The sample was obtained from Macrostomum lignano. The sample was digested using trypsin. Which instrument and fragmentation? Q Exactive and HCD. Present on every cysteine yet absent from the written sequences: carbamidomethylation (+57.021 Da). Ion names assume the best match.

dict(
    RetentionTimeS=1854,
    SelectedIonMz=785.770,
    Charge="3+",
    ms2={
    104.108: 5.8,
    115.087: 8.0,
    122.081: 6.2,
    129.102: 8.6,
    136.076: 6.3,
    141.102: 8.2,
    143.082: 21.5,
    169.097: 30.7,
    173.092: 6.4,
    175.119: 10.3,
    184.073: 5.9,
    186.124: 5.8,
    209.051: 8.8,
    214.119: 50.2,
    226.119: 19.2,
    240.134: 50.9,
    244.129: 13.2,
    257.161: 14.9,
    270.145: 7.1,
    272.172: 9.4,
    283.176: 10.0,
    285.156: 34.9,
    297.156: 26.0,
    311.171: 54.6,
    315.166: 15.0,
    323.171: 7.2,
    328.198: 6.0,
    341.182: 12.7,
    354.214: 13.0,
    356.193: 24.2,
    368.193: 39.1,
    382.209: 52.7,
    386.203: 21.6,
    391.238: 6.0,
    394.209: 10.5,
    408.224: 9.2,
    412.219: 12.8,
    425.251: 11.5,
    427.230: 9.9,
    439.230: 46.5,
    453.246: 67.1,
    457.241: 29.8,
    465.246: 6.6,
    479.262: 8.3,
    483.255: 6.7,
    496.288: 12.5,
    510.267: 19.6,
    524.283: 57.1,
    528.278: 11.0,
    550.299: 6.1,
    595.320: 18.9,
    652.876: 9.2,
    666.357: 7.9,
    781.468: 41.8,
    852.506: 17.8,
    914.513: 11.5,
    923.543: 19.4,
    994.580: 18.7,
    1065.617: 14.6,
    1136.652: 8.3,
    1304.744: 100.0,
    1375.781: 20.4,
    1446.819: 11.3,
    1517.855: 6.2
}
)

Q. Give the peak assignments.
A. 175.119 y(1) +R, 272.172 y(2) +P, 781.468 y(8), 391.238 y(8)(2+), 852.506 y(9) +A, 923.543 y(10) +A, 994.580 y(11) +A, 1065.617 y(12) +A, 1136.652 y(13) +A, 1304.744 y(15) +PA, 652.876 y(15)(2+), 1375.781 y(16) +A, 1446.819 y(17) +A, 1517.855 y(18) +A, 914.513 y(22)(2+), 143.082 b(2) +AA, 214.119 b(3) +A, 285.156 b(4) +A, 386.203 b(5) +T, 457.241 b(6) +A, 528.278 b(7) +A, 368.193 b(5)-18, 439.230 b(6)-18, 510.267 b(7)-18, 115.087 a(2), 186.124 a(3), 257.161 a(4), 141.102 int AP-28, 169.097 int AP, 173.092 int AT, 226.119 int AAT-18, 240.134 int AAP, 244.129 int AAT, 311.171 int AAPA, 315.166 int AAAT, 341.182 int TAAP, 382.209 int PAAAA, 453.246 int PAAAAA

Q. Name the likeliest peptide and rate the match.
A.
1. AAAATAAPAAAAAAPAAAAAAPAAAAKPR (almost certain)